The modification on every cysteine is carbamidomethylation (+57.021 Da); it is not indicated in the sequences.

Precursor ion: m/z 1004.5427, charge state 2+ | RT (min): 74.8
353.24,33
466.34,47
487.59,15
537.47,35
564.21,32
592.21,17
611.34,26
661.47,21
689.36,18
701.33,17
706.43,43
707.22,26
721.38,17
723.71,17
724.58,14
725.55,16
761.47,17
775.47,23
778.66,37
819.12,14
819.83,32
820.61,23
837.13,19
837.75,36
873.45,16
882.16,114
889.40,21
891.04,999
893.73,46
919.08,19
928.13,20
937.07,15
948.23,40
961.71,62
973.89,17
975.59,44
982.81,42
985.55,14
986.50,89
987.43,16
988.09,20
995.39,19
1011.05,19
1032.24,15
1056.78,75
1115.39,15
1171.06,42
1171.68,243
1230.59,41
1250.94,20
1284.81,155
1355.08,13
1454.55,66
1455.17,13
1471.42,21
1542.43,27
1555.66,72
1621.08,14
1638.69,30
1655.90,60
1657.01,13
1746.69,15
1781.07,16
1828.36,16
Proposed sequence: LNPQTGLIDYDQLALTAR(+6)
Confidence in the match: firm
Modified residues: a heavy SILAC label on R18; Chemical formula: C82[13C]6H144N24O29; Calculated monoisotopic mass: 2007.0732 Da; Explained intensity: 61%; Bonds covered: 10 of 17; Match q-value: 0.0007; Species: Mus musculus; Order not fixed by the main ion series: P3-G6, Q12-A14, T16-R18
Ions assigned:
353.24,33 y3+
466.34,47 y4+
487.59,15 unassigned
537.47,35 unassigned
564.21,32 unassigned
592.21,17 unassigned
611.34,26 b6+
661.47,21 unassigned
689.36,18 unassigned
701.33,17 unassigned
706.43,43 b7-H2O+
707.22,26 unassigned
721.38,17 unassigned
723.71,17 unassigned
724.58,14 unassigned
725.55,16 unassigned
761.47,17 unassigned
775.47,23 unassigned
778.66,37 unassigned
819.12,14 unassigned
819.83,32 unassigned
820.61,23 unassigned
837.13,19 unassigned
837.75,36 b8+
873.45,16 unassigned
882.16,114 y16-H2O++
889.40,21 unassigned
891.04,999 y16++
893.73,46 y8+
919.08,19 unassigned
928.13,20 unassigned
937.07,15 unassigned
948.23,40 y17++
961.71,62 unassigned
973.89,17 unassigned
975.59,44 unassigned
982.81,42 unassigned
985.55,14 unassigned
986.50,89 unassigned
987.43,16 unassigned
988.09,20 unassigned
995.39,19 unassigned
1011.05,19 unassigned
1032.24,15 unassigned
1056.78,75 y9+
1115.39,15 unassigned
1171.06,42 unassigned
1171.68,243 y10+
1230.59,41 b11+
1250.94,20 unassigned
1284.81,155 y11+
1355.08,13 unassigned
1454.55,66 unassigned
1455.17,13 unassigned
1471.42,21 unassigned
1542.43,27 unassigned
1555.66,72 unassigned
1621.08,14 unassigned
1638.69,30 unassigned
1655.90,60 b15+
1657.01,13 b15+ isotope
1746.69,15 unassigned
1781.07,16 unassigned
1828.36,16 unassigned

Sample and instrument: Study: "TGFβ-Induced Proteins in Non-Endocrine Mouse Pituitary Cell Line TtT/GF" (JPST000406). The sample comes from Mus musculus. The sample: strain: TtT/GF; material: cultured cells; silac mix: vehicle (light) and SB431542 TGFβ receptor I inhibitor (heavy); fraction: fraction 11. Protease: trypsin. Acquisition instrument: LTQ Orbitrap. Low-resolution MS/MS; allow 0.5 m/z on fragment masses.